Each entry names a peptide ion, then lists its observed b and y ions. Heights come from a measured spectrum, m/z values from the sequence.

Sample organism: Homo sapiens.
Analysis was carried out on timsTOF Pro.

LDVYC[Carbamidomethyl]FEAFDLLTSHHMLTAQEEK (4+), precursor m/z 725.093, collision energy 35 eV
229.12 35 b2
276.16 82 y2
328.19 34 b3
405.20 41 y3
491.25 95 b4
533.26 11 y4
543.77 37 y9^2
604.29 29 y5
612.30 100 y10^2
651.28 35 b5
655.81 37 y11^2
705.34 10 y6
706.34 38 y12^2
762.88 45 y13^2
798.35 18 b6
818.43 48 y7
819.42 39 y14^2
876.93 44 y15^2
906.42 18 b15^2
927.39 41 b7
950.47 55 y16^2
985.99 98 y17^2
998.43 35 b8
1050.51 35 y18^2
1086.52 29 y9
1124.04 47 y19^2
1204.06 25 y20^2

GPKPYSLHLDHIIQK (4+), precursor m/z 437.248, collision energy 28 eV
283.18 39 b3
380.23 13 b4
388.26 50 y3
502.29 49 y8^2
543.29 29 b5
554.79 98 b10^2
630.32 33 b6
683.88 34 y11^2
743.41 100 b7
753.43 28 y6

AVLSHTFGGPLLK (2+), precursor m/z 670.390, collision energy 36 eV
371.23 100 b4
470.33 53 y4
508.29 87 b5
527.36 42 y5
584.38 42 y6
609.34 49 b6
731.45 28 y7
813.43 89 b8
832.49 74 y8
870.45 53 b9
969.55 75 y9
1056.58 40 y10
1080.58 79 b11
1169.67 83 y11
1193.67 19 b12

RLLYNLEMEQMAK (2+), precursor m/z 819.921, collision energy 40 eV
477.25 55 y4
546.34 100 b4
606.29 37 y5
660.38 63 b5
866.37 33 y7
902.51 28 b7
1033.55 32 b8
1162.59 41 b9
1290.65 19 b10

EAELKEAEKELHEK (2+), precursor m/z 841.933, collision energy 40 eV
276.16 36 y2
330.13 33 b3
413.21 44 y3
443.21 23 b4
526.30 100 y4
571.31 22 b5
655.34 47 y5
700.35 24 b6
771.39 47 b7
783.44 46 y6
900.43 40 b8
912.48 38 y7
983.52 26 y8
1028.53 13 b9
1112.56 22 y9
1157.57 25 b10
1240.65 45 y10

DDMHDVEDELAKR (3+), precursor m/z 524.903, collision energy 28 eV
366.21 100 y6^2
374.25 30 y3
480.26 43 y8^2
487.34 57 y4
499.16 23 b4
606.30 53 y10^2
614.19 59 b5
616.38 51 y5
713.26 31 b6
957.33 13 b8
1074.54 42 y9
1086.37 57 b9

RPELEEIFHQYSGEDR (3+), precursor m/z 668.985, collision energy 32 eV
290.15 55 y2
313.17 89 b5^2
377.69 56 b6^2
434.23 19 b7^2
476.21 18 y4
496.22 100 y8^2
507.77 81 b8^2
563.24 30 y5
569.75 26 y9^2
576.30 40 b9^2
625.33 30 b5
640.33 68 b10^2
690.81 8 y11^2
721.86 26 b11^2
726.31 59 y6
754.37 54 b6
854.36 55 y7
858.40 7 b14^2
867.46 74 b7
915.92 59 b15^2
924.92 62 y15^2
991.42 33 y8
1014.53 7 b8
1138.49 7 y9
1151.58 20 b9

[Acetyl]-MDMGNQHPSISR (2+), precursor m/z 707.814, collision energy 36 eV
262.15 43 y2
289.09 26 b2
420.13 29 b3
462.27 60 y4
477.15 35 b4
559.32 100 y5
591.19 14 b5
696.38 64 y6
719.25 11 b6
824.44 34 y7
856.31 36 b7
938.48 20 y8
995.50 41 y9
1241.57 11 y11

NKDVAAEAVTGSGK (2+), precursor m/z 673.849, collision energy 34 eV
358.17 91 b3
449.24 34 y5
457.24 51 b4
599.31 11 b6
619.34 33 y7
728.36 10 b7
748.38 22 y8
819.42 33 y9
890.46 100 y10
989.53 10 y11
1104.55 19 y12

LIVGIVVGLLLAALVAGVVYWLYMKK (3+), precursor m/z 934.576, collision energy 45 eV
227.18 100 b2
326.24 24 b3
383.27 57 b4
406.25 10 y3
496.35 22 b5
569.31 25 y4
595.42 21 b6
615.34 20 y9^2
682.40 35 y5
694.49 14 b7
751.51 45 b8
820.97 6 y14^2
856.48 18 y15^2
864.59 5 b9
868.47 25 y6
969.57 18 y17^2
977.68 14 b10
1031.54 20 y7
1054.62 28 y19^2
1104.15 25 y20^2
1130.61 5 y8
1229.68 12 y9
1357.73 22 y11
1456.80 21 y12